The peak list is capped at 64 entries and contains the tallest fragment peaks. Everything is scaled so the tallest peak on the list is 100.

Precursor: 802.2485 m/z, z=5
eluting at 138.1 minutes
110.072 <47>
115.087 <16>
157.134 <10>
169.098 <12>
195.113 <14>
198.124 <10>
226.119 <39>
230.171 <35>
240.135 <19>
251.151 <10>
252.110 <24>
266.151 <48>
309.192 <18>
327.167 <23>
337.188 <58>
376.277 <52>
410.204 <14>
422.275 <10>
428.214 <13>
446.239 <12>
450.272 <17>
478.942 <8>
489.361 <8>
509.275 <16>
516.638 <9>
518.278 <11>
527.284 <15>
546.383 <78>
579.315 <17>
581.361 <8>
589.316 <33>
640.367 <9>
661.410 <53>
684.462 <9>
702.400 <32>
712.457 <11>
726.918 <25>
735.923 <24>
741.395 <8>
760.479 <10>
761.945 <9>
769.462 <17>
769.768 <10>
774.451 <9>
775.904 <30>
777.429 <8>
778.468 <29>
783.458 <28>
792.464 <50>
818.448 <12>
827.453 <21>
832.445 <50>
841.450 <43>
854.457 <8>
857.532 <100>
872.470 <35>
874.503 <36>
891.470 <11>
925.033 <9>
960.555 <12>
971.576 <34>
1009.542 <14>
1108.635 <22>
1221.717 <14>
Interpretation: [TMT6plex]-NSSAITS[Phospho]PK[TMT6plex]GSLPPAALEPQTTVIHNPVDGIK[TMT6plex] (prob. 65%); [TMT6plex]-NSSAIT[Phospho]SPK[TMT6plex]GSLPPAALEPQTTVIHNPVDGIK[TMT6plex] (prob. 35%)
Too few site-determining ions to place the modification firmly.
Observed mass: 4006.206 Da
Matched peaks for the first candidate:
110.072 <47> H immonium
115.087 <16> n/a
157.134 <10> n/a
169.098 <12> int. PA
195.113 <14> int. PP
198.124 <10> int. PQ-CO
226.119 <39> int. PQ
230.171 <35> tag ion
240.135 <19> int. PAA
251.151 <10> int. IH
252.110 <24> int. HN
266.151 <48> int. PPA
309.192 <18> n/a
327.167 <23> int. PQT
337.188 <58> int. PPAA
376.277 <52> y1
410.204 <14> n/a
422.275 <10> n/a
428.214 <13> int. PQTT
446.239 <12> n/a
450.272 <17> int. PPAAL
478.942 <8> n/a
489.361 <8> y2
509.275 <16> n/a
516.638 <9> n/a
518.278 <11> b3
527.284 <15> int. PQTTV
546.383 <78> y3
579.315 <17> int. PPAALE
581.361 <8> n/a
589.316 <33> b4
640.367 <9> int. PQTTVI
661.410 <53> y4
684.462 <9> n/a
702.400 <32> b5
712.457 <11> int. PK[TMT6plex]GSL
726.918 <25> n/a
735.923 <24> b11-H3PO4^2+
741.395 <8> b10^2+
760.479 <10> y5
761.945 <9> y12^2+
769.462 <17> n/a
769.768 <10> n/a
774.451 <9> n/a
775.904 <30> b11-H2O^2+
777.429 <8> n/a
778.468 <29> n/a
783.458 <28> n/a
792.464 <50> b12-H3PO4^2+
818.448 <12> n/a
827.453 <21> n/a
832.445 <50> b12-H2O^2+
841.450 <43> b12^2+
854.457 <8> n/a
857.532 <100> y6
872.470 <35> b7-H3PO4
874.503 <36> y14^2+
891.470 <11> n/a
925.033 <9> b15-H3PO4^2+
960.555 <12> b16-H3PO4^2+
971.576 <34> y7
1009.542 <14> b16^2+
1108.635 <22> y8
1221.717 <14> y9

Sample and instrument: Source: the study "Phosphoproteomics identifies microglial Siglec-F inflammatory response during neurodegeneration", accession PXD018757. The sample was taken from Mus musculus. The sample: method: TMT labelled, phosphopeptide enrichment, LC-MS/MS. Peptides were generated by digestion with trypsin. Fragmented using HCD.